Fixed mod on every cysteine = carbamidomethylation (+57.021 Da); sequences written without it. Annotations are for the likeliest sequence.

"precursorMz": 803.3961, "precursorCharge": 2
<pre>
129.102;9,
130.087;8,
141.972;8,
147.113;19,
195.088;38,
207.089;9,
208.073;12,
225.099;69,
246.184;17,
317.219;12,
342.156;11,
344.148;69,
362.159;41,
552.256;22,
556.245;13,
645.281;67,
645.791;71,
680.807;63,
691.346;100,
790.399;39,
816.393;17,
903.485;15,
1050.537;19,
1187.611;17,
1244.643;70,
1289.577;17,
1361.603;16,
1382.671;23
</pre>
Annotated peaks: 129.102: y1-H2O; 130.087: y1-NH3; 147.113: y1; 195.088: internal-HG; 207.089: b2-H2O; 225.099: b2; 246.184: y2; 317.219: y3; 342.156: internal-GHF; 344.148: b3-H2O; 362.159: b3; 552.256: b10++; 556.245: b5; 645.281: b12++; 680.807: b13++; 691.346: y13++; 790.399: y8; 816.393: b7; 903.485: y9; 1050.537: y10; 1187.611: y11; 1244.643: y12; 1289.577: b12
First choice: SHHGHFLSAEGEAVK
Assignment confidence: very strong
Not ruled out: none in contention
Intensity explained: 85%
Source protein: Hisactophilin-1 (hatA, P13231)
Protein's organism: Dictyostelium discoideum
Residues the ladder does not order: S1-H2, S8-E10, G11-E12

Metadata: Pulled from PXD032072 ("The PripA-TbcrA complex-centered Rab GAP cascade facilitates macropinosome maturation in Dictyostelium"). Organism: Dictyostelium discoideum. The proteins were cleaved with trypsin. Recorded with HCD fragmentation (instrument: Q Exactive).